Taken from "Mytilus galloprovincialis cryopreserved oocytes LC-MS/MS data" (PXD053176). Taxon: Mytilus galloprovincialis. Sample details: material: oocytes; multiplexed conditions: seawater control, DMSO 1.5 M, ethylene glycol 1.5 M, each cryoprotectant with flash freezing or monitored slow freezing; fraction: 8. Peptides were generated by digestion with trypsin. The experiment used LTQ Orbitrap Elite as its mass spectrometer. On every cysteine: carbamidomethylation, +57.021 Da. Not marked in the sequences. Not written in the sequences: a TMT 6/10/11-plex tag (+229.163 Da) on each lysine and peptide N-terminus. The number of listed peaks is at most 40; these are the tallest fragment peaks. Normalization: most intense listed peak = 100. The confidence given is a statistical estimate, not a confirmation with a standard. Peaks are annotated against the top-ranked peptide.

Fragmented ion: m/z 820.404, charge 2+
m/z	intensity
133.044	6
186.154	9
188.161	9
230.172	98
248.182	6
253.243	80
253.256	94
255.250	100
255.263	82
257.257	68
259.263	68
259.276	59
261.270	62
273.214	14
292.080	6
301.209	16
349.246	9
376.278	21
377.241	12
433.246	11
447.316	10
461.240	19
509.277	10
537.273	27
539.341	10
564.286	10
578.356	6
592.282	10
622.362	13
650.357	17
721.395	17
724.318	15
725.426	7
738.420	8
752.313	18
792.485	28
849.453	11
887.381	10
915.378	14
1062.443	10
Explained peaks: 376.28 is y1, 447.32 is y2, 578.36 is y3, 725.43 is y4, 301.21 is b1, 461.24 is b2, 592.28 is b3, 752.31 is b4, 915.38 is b5, 1062.44 is b6, 273.21 is a1, 433.25 is a2, 564.29 is a3, 724.32 is a4, 887.38 is a5, 133.04 is imm(C(cam)), 230.17 is intact tag
Likeliest peptide: ACMCYFMAK
Conf.: very likely
Mods: only the fixed ones
Elemental formula: C66[13C]8H116N14[15N]2O17S4
Matched intensity: 27%
Cleavages seen: 8 of 8
Organism: Mytilus galloprovincialis
Residues the ladder does not order: none
Another precursor seems to contribute: FCLAQPGVYK/2 at m/z 820.97, with 537.27 is b2, 539.34 is y2, 650.36 is b3, 721.40 is b4, 792.49 is y5, 849.45 is b5